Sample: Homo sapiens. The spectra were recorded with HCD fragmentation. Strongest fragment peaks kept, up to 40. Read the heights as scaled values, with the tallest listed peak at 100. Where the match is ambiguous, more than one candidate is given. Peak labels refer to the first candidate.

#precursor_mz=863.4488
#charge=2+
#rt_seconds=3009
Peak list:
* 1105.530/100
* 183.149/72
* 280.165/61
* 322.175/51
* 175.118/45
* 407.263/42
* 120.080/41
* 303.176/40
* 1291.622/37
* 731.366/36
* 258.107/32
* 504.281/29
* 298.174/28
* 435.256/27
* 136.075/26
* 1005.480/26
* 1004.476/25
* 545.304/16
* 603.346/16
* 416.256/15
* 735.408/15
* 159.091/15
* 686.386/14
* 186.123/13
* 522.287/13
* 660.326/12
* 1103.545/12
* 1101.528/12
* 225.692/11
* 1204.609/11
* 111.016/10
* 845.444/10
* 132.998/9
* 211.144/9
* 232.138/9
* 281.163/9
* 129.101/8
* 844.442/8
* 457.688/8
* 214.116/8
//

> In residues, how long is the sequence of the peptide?
Residues: 16.

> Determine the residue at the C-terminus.
R, that is, arginine.

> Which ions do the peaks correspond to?
1105.530 (y10), 183.149 (int. LP-CO), 280.165 (int. PIS-H2O), 322.175 (b3), 175.118 (y1), 407.263 (a4), 303.176 (y3), 1291.622 (y12), 731.366 (y7), 504.281 (b5-H2O), 298.174 (int. PIS), 435.256 (b4), 1005.480 (y9 13C), 1004.476 (y9), 545.304 (y5), 603.346 (b6-H2O), 416.256 (y4), 522.287 (b5), 660.326 (y6), 1204.609 (y11), 211.144 (int. LP), 844.442 (y8)

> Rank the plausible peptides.
[Gln->pyro-Glu]-QLPISVTC[Carbamidomethyl]IADEIGAR
Posterior probability: 0.99